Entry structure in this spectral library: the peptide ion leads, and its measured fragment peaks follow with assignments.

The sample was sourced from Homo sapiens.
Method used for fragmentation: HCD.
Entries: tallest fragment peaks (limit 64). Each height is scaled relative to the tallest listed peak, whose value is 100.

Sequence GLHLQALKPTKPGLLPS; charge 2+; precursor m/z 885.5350
110.072=17% = Imm-H
129.102=7%
203.102=33% = y(2)
251.150=10% = LH internal
268.165=14% = PGL internal
290.161=21% = b(3)-H2O
308.171=77% = b(3)
316.186=10% = y(3)
327.204=10% = KPT internal
353.253=8%
379.209=7% = HLQ internal
381.249=19% = PGLL internal
393.261=9% = a(4)
421.255=38% = b(4)
438.279=7%
509.343=6%
536.272=6%
549.315=33% = b(5)
583.344=26% = y(6)
592.353=7% = a(6)
594.358=7% = PTKPGL internal
620.351=41% = b(6)
689.431=5%
691.423=5%
699.436=13%
699.935=14%
705.438=6% = a(7)
707.444=31%
711.437=5% = y(7)
727.952=7% = b(14)^2
728.450=14%
733.435=45% = b(7)
767.470=5%
770.491=8%
770.990=12%
775.481=4% = b(15)-H2O^2
775.982=11%
776.473=7%
784.487=75% = b(15)^2
784.988=100% = b(15)^2 iso1
800.483=8% = y(15)^2
800.986=11% = y(15)^2 iso1
833.517=6%
835.537=17%
861.530=27% = b(8)
877.023=7% = parent-NH3^2
909.540=32% = y(9)
948.621=9%
1019.656=16%
1037.634=17% = y(10)
1130.688=7%
1147.728=13%
1150.723=12% = y(11)
1187.717=11% = b(11)
1221.766=12% = y(12)
1260.802=9%
1261.802=11%
1332.797=5% = y(13)-NH3
1349.812=7% = y(13)
1455.892=4%
1463.886=7%
1567.978=6% = b(15)
1569.009=8%
1569.966=4%
Chance of being right: 98%

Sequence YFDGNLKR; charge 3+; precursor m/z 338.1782
110.071=1%
119.049=13%
120.081=56% = Imm-F
127.050=2%
129.102=5%
136.076=100% = Imm-Y
145.061=2% = DG-CO internal
146.060=2%
147.044=6%
158.092=1% = y(1)-NH3
172.072=3% = GN internal
173.056=3% = DG internal
175.119=16% = y(1)
191.118=2%
217.097=8%
225.098=2%
235.107=10% = FD-CO internal
238.122=1%
243.163=2%
257.160=4% = y(4)-NH3^2
263.102=7% = FD internal
265.674=3% = y(4)^2
269.088=1%
276.666=1%
283.144=13% = a(2)
285.671=3% = y(5)-NH3^2
286.189=2% = y(2)-NH3
287.098=4% = DGN internal
294.184=29% = y(5)^2
303.213=12% = y(2)
320.122=1% = FDG internal
334.179=2%
342.692=4% = y(6)-H2O^2
343.186=4% = y(6)-NH3^2
351.698=30% = y(6)^2
385.718=2%
399.268=1% = y(3)-NH3
416.227=4% = y(7)-H2O^2
416.297=15% = y(3)
425.232=23% = y(7)^2
457.248=1%
513.315=3% = y(4)-NH3
530.341=7% = y(4)
570.336=8% = y(5)-NH3
587.362=37% = y(5)
667.351=2%
684.379=2% = y(6)-H2O
685.365=5% = y(6)-NH3
702.388=30% = y(6)
712.371=1%
Chance of being right: 99%

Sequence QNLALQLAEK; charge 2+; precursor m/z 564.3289
120.082=6%
129.104=15% = y(1)-H2O
130.088=15% = y(1)-NH3
136.077=5%
147.114=22% = y(1)
157.135=5% = LA-CO internal
170.886=3%
175.120=5%
181.062=10%
183.114=3%
185.130=5% = LA internal
186.088=3%
197.105=6%
198.089=18%
200.142=5%
201.126=4%
202.564=3%
225.100=33% = b(2)-H2O
226.084=22% = b(2)-NH3
240.137=5%
242.153=8% = LQ internal
243.111=24% = b(2)
258.147=21% = y(2)-H2O
258.532=4%
276.158=9% = y(2)
288.205=21%
294.147=18%
296.304=4%
311.174=30%
313.189=17% = ALQ internal
321.158=5%
338.184=14% = b(3)-H2O
339.168=54% = b(3)-NH3
347.195=36% = y(3)
355.238=5% = LQL internal
356.197=8% = b(3)
365.185=16%
382.218=4%
393.178=7%
410.206=29% = b(4)-NH3
426.276=8% = LALQ internal
460.277=36% = y(4)
492.272=19%
546.316=4%
546.812=6%
547.305=5%
555.324=100% = parent-H2O^2
566.273=5%
570.320=5%
571.318=21% = y(5)-NH3
588.338=41% = y(5)
626.362=6%
650.371=24% = b(6)-H2O
651.360=6% = b(6)-NH3
651.750=5%
696.340=6%
701.424=86% = y(6)
763.446=7% = b(7)-H2O
772.462=86% = y(7)
826.404=6%
885.550=39% = y(8)
886.500=17%
914.337=7%
Chance of being right: 99%